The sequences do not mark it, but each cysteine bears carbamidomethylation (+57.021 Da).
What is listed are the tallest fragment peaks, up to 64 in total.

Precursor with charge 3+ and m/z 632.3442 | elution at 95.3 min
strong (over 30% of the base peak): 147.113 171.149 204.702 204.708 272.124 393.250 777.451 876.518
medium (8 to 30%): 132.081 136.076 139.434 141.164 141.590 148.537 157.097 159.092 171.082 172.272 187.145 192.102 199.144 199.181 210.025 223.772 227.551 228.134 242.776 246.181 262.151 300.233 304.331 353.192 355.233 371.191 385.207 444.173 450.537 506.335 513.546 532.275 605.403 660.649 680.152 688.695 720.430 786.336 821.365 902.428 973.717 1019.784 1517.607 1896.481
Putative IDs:
#1 YTINAEEVVVGDVIFVK: firm, 99%
PTMs: none; Elemental formula: C88H139N19O27; Monoisotopic mass: 1894.0088 Da; Mass error: +1.0 ppm; Cleavages seen: 9 of 16; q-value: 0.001; Neutral mass: 1894.011 Da; Order not fixed by the main ion series: Y1-E7
Identified fragments: 777.451 is y7, 393.250 is y3, 876.518 is y8, 147.113 is y1, 272.124 is int(VGD), 821.365 is b7, 136.076 is immonium Y, 385.207 is int(GDVI), 506.335 is y4, 605.403 is y5, 720.430 is y6, 444.173 is int(NAEE), 355.233 is int(VVVG), 371.191 is int(VVGD), 246.181 is y2, 902.428 is b8-H2O

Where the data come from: The digesting enzyme was trypsin. The peptides were measured on Q Exactive.